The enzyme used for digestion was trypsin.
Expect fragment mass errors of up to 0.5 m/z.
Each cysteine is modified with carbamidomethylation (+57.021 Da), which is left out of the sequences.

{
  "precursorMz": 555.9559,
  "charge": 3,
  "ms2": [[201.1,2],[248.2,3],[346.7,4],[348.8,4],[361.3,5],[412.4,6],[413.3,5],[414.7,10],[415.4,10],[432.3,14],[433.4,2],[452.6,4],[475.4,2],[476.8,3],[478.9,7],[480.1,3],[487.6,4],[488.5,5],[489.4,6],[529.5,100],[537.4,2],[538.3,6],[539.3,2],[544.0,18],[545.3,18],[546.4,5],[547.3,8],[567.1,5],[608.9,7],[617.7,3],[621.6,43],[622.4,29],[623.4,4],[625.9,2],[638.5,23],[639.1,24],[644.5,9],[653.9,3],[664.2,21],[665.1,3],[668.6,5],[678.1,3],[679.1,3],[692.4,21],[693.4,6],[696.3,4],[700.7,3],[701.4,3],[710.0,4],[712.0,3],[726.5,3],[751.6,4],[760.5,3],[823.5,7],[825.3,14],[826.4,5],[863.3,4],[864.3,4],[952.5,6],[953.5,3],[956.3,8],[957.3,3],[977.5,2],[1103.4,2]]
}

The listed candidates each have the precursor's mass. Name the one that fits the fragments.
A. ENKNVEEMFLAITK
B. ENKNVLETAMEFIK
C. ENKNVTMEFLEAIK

A, namely ENKNVEEMFLAITK. How many b and y ions does each candidate match? 15 for A, 2 for B and 4 for C.

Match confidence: 99%
Fragment ions: y2 = 248.2, y6++ = 346.7, y3 = 361.3, y7++ = 412.4, y4 = 432.3, y4 13C = 433.4, y8++ = 476.8, y5 = 545.3, y5 13C = 546.4, y11-H2O++ or y11-NH3++ = 639.1, b11-H2O++ = 644.5, y6 = 692.4, y6 13C = 693.4, b6-H2O = 696.3, b12++ = 710.0, y12++ = 712.0, y7 = 823.5, b7-H2O = 825.3, y8 = 952.5, y8 13C = 953.5